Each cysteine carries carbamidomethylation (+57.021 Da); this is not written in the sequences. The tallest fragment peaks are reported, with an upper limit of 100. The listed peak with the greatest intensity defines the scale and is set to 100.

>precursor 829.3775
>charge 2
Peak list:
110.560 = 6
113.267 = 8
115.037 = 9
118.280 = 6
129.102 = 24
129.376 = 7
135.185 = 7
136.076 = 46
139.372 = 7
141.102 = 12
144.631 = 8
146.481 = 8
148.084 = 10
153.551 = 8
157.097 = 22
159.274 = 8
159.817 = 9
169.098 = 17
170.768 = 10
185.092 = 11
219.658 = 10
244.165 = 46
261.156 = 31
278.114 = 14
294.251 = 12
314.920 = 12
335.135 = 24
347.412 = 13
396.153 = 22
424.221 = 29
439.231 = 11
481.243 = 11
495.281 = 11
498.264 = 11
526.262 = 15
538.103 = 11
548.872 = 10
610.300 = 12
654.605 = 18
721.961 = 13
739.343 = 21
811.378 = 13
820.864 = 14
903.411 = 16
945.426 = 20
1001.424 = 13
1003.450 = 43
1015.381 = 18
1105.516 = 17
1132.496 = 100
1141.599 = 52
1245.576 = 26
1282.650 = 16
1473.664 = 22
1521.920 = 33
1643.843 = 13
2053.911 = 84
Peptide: SPNNLETYEWYNK
Assignment confidence: 0.99
Modified residues: none
Precursor mass error: -0.9 ppm
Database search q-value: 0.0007
Protein: Tyrosine-protein kinase ITK/TSK (ITK, Q08881)
Residues: 230-242
Order not fixed by the main ion series: S1-P2, T7-Y8, N12-K13
Peak labels: 261.156 = y2, 424.221 = y3, 610.300 = y4, 739.343 = y5, 1003.450 = y7, 1132.496 = y8, 1245.576 = y9, 1473.664 = y11, 185.092 = b2, 526.262 = b5, 129.102 = y1-H2O, 396.153 = b4-NH3, 157.097 = a2, 498.264 = a5, 820.864 = precursor-NH3^2, 439.231 = int(PNNL), 136.076 = immonium Y

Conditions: The sample originates from Homo sapiens. The sample: strain: Jurkat T cells with heavy-labelled Raji B cells; material: PD-1-OST affinity-purified complexes from cell lysate; extract: Strep-Tactin affinity purification. For digestion, trypsin was used. MS/MS acquired on Orbitrap Fusion Lumos. Fragment m/z values are singly charged equivalents where a charge could be assigned, and as recorded otherwise.